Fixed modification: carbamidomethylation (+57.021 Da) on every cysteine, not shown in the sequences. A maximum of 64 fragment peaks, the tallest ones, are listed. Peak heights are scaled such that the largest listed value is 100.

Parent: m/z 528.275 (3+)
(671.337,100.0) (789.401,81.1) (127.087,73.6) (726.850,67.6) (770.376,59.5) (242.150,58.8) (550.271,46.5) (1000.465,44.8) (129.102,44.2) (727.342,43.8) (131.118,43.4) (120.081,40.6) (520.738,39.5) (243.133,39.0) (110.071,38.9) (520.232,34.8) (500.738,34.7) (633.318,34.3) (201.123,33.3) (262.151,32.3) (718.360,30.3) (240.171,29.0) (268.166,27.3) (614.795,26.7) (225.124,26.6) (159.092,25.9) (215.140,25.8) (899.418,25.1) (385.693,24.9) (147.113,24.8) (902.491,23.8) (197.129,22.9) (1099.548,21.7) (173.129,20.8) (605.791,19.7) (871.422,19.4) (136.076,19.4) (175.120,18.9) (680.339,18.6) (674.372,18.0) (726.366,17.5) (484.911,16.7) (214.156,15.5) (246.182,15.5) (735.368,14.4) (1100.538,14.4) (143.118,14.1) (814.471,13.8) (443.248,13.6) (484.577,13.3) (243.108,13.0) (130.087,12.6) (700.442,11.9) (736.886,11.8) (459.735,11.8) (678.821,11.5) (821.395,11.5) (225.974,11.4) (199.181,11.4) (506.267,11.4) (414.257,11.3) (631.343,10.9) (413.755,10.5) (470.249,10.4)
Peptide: IQLEVTEHIEESR [secure]
Modified residues: none; Formula: C67H111N19O25; Monoisotopic mass: 1581.7999 Da; Explained intensity: 51%; Bonds covered: 11 of 12; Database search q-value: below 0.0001; Residues whose order the peaks leave open: none
Interpreted peaks: 175.12 is y1 | 262.15 is y2 | 520.23 is y4 | 633.32 is y5 | 770.38 is y6 | 385.69 is y6++ | 899.42 is y7 | 1000.47 is y8 | 500.74 is y8++ | 1099.55 is y9 | 550.27 is y9++ | 614.80 is y10++ | 671.34 is y11++ | 735.37 is y12++ | 242.15 is b2 | 605.79 is y10-H2O++ | 726.37 is y12-H2O++ | 726.85 is y12-NH3++ | 225.12 is b2-NH3 | 214.16 is a2 | 173.13 is int. VT-CO | 201.12 is int. VT | 215.14 is int. LE-CO | 243.13 is int. LE | 443.25 is int. LEVT | 110.07 is immonium H

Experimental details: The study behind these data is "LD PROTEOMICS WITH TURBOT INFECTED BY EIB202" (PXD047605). The sample derives from Scophthalmus maximus. Turbot were injected intraperitoneally with PBS, live Edwardsiella piscicida EIB202, or inactivated EIB202 to test how immune stimulation changes the liver lipid droplet proteome. Liver lipid droplets were isolated 48 hours after injection and analysed by label-free quantitative proteomics. The proteins were cleaved with trypsin. MS/MS on Q Exactive HF, fragmentation by HCD.